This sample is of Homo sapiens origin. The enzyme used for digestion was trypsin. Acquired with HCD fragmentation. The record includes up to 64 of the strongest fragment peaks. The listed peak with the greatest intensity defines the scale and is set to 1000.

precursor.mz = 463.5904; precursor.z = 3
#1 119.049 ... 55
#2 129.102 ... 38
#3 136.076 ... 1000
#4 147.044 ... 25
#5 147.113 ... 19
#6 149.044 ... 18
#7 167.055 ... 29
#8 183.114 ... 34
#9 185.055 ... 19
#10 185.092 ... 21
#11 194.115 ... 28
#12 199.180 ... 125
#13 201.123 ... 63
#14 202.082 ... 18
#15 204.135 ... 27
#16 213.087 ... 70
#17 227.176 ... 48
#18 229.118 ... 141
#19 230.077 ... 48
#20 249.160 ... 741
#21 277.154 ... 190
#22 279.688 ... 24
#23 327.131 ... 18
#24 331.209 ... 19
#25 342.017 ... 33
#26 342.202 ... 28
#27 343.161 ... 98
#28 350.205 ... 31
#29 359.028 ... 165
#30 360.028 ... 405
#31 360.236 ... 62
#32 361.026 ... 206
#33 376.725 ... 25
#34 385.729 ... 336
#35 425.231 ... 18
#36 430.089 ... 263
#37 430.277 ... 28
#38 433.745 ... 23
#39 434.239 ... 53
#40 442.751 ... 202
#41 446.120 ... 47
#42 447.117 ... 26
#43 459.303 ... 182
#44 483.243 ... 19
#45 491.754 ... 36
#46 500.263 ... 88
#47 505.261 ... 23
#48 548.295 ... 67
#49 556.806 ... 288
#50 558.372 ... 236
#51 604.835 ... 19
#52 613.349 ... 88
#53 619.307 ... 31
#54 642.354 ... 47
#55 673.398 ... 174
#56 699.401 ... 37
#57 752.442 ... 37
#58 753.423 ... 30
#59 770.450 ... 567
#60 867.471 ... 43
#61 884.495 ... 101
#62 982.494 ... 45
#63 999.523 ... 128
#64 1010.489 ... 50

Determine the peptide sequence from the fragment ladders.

The precursor m/z of 463.5904 at charge 3+ translates to a neutral mass of 1387.749 Da.

We read the y series from the C-terminus, starting from water plus a proton (19.018):
y1 147.113: +128.095 = K
y2 204.135: +57.022 = G
y3 360.236: +156.101 = R
y4 459.303: +99.067 = V
y5 558.372: +99.069 = V
y6 673.398: +115.026 = D
y7 770.450: +97.052 = P
y8 884.495: +114.045 = N
y9 999.523: +115.028 = D
From: last y ion; to: whole peptide (MH+); difference: 389.23 = an unassigned stretch

b ions, from the N-terminus, starting at a proton (1.007):
b2 277.154: +276.147 = a gap that may be L/I + Y (this step gives no order)
b4 505.261: +228.107 = a gap that may be D + L/I, or E + V, or M + P (this step gives no order)
b5 619.307: +114.046 = N

Across the two ladders, b 277.154 to the complement of y 999.523: 113.09 = L/I

What the steps support is (276.147 Da)LDNPDVVRGK; they leave the rest open. L stands for leucine or isoleucine, which have the same mass.

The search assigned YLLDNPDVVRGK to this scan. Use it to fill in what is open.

YL accounts for the 276.147 gap (calc. 276.147).
The peptide's calculated mass is 1387.746 Da.

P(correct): 99%
Identified fragments: 129.102 y1-H2O, 136.076 Imm-Y, 147.113 y1, 185.092 int PD-CO, 199.180 int LL-CO, 201.123 int LD-CO, 202.082 int DN-CO, 204.135 y2, 213.087 int PD, 227.176 int LL, 229.118 int LD, 230.077 int DN, 249.160 a2, 277.154 b2, 279.688 y5^2, 327.131 int DNP, 342.202 int LLD, 343.161 int LDN, 360.236 y3, 376.725 y7-H2O^2, 385.729 y7^2, 433.745 y8-H2O^2, 434.239 y8-NH3^2, 442.751 y8^2, 459.303 y4, 491.754 y9-NH3^2, 500.263 y9^2, 505.261 b4, 548.295 y10-NH3^2, 556.806 y10^2, 558.372 y5, 604.835 y11-NH3^2, 613.349 y11^2, 619.307 b5, 673.398 y6, 752.442 y7-H2O, 753.423 y7-NH3, 770.450 y7, 867.471 y8-NH3, 884.495 y8, 982.494 y9-NH3, 999.523 y9